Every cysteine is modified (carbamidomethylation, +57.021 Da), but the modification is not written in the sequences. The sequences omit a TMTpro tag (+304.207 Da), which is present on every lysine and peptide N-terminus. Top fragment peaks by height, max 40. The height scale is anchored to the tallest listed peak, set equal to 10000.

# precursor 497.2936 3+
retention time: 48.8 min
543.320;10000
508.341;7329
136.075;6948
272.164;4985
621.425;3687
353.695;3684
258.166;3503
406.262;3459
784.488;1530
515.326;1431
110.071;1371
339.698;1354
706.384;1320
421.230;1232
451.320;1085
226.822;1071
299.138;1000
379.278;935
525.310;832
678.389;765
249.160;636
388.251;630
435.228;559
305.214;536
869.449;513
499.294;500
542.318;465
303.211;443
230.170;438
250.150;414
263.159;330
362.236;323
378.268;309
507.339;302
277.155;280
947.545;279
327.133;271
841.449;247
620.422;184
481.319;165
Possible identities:
1. THYYIGK	very high
Mods: only the fixed ones; Monoisotopic mass: 1488.8586 Da; Precursor error: +0.3 ppm; Backbone bonds with an ion: 6 of 6; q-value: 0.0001; Precursor neutral mass: 1488.859 Da
Interpreted peaks: 451.320 = y1, 508.341 = y2, 621.425 = y3, 784.488 = y4, 947.545 = y5, 406.262 = b1, 543.320 = b2, 272.164 = b2^2, 706.384 = b3, 353.695 = b3^2, 869.449 = b4, 435.228 = b4^2, 525.310 = b2-18, 263.159 = b2-18^2, 378.268 = a1, 515.326 = a2, 678.389 = a3, 841.449 = a4, 249.160 = internal YI-28, 277.155 = internal YI, 299.138 = internal YY-28, 327.133 = internal YY, 110.071 = H immonium, 136.075 = Y immonium, 305.214 = cleaved tag

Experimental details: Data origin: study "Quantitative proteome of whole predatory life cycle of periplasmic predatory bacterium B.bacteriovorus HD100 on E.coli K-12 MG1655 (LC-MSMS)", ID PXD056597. Sampled organism(s): Bdellovibrio bacteriovorus HD100. Conditions of this sample: strain: HD100 and K-12 MG1655; material: cell pellet; genotype: wild type; medium: Ca/HEPES buffer. Proteins were digested with trypsin. The experiment used Orbitrap Fusion Lumos as its mass spectrometer.